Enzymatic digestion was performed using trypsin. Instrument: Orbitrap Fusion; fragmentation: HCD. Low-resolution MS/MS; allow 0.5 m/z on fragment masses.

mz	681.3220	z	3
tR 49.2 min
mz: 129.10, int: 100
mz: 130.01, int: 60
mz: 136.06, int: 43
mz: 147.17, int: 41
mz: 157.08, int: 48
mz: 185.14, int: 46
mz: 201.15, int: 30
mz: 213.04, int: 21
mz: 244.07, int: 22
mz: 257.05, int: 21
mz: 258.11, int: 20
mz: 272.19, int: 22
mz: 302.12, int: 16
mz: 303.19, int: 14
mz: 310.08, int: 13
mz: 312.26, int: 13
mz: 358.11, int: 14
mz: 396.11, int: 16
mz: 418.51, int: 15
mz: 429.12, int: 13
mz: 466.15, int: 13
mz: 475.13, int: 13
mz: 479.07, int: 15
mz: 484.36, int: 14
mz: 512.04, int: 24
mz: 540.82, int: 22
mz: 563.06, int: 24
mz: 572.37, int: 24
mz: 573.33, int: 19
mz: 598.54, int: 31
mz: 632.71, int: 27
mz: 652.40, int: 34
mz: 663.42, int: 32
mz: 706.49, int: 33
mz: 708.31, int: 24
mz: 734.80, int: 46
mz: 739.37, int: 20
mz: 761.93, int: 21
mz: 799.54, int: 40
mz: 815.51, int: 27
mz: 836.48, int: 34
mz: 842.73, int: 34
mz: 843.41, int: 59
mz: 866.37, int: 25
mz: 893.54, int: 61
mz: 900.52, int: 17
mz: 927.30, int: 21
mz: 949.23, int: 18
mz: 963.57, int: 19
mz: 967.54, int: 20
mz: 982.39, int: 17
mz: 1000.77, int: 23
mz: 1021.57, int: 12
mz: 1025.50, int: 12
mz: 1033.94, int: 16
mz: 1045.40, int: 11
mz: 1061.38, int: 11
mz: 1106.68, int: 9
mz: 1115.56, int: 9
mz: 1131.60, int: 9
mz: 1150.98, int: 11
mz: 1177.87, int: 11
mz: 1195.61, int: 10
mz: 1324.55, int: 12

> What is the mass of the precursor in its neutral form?
Neutral mass: 2040.944 Da; formula: (m/z − 1.00728) × 3.

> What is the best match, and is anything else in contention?
AGQTSEGSEDLMKELYQR - 0.99

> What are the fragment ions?
b2 129.10, y15 2+ 893.54, y1-H2O 157.08, y12 2+ 734.80, imm(Y) 136.06, y13 2+ 799.54, y6 836.48, y14 2+ 842.73, y11 2+ 706.49, y9 2+ 598.54, y5 708.31, y8 2+ 540.82, b3 257.05, y7 967.54, y7 2+ or y12-H2O 3+ 484.36, b4 358.11, y3 466.15, y10 1324.55, y9 1195.61

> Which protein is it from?
ADP-ribosylation factor-binding protein GGA1 (gga1.L, A0A1L8GNW8), residues 233 to 250.

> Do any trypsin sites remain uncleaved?
It contains 1, located after K13.